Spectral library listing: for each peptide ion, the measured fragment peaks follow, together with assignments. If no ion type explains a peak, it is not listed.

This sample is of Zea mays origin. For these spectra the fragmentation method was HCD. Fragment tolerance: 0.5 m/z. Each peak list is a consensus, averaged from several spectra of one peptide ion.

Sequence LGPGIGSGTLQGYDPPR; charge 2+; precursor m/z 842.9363
<peaks>
175.2[13] = y1+
240.2[9] = a3+
268.2[6] = b3+
297.3[14] = a4+
325.2[11] = b4+
351.3[6] = y3-H2O+
369.3[100] = y3+
370.2[21] = y3+ isotope
410.3[17] = a5+
438.3[5] = b5+
704.5[8] = y6+
758.2[15] = y15++
832.5[6] = y7+
1103.6[7] = y10+
1104.7[5] = y10+ isotope
1190.7[7] = y11+
1247.7[27] = y12+
1248.7[19] = y12+ isotope
</peaks>
P(correct): 99%